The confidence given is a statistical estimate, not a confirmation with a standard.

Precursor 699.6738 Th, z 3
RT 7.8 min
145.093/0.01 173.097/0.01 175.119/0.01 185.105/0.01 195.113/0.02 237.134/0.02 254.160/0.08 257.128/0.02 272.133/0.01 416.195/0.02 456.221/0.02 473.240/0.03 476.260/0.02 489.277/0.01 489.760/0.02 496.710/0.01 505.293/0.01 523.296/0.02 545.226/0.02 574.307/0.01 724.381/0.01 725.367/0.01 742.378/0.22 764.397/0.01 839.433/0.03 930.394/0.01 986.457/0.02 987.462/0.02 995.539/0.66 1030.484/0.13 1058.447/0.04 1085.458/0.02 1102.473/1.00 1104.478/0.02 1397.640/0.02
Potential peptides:
1. TAAGQEESGRDPRPATPSGGR (fairly confident)
Molecular formula: C83H137N31O33; Theoretical neutral mass: 2095.9995 Da; Error: +0.0 ppm; Explained intensity: 83%; Bonds covered: 5 of 20; From protein: Cystin-1 (Cys1, Q8R4T1)
Peak labels: 1102.47: b11+ | 995.54: y10+ | 742.38: y8+ | 254.16: int PR | 473.24: y5+ | 987.46: b10+ | 523.30: int PRPAT | 489.76: y10-NH3++ | 1085.46: b11-NH3+ | 456.22: y5-NH3+ | 724.38: y8-H2O+ | 175.12: y1+ | 272.13: y3-NH3+ | 725.37: y8-NH3+ | 489.28: y10-H2O++

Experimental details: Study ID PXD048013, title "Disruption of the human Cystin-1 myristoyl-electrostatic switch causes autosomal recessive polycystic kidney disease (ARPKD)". The sample is from Mus musculus. Experimental condition: material: tandem affinity purification eluate from stable cell line lysate. The digesting enzyme was trypsin. What were the spectra measured on? TripleTOF 5600.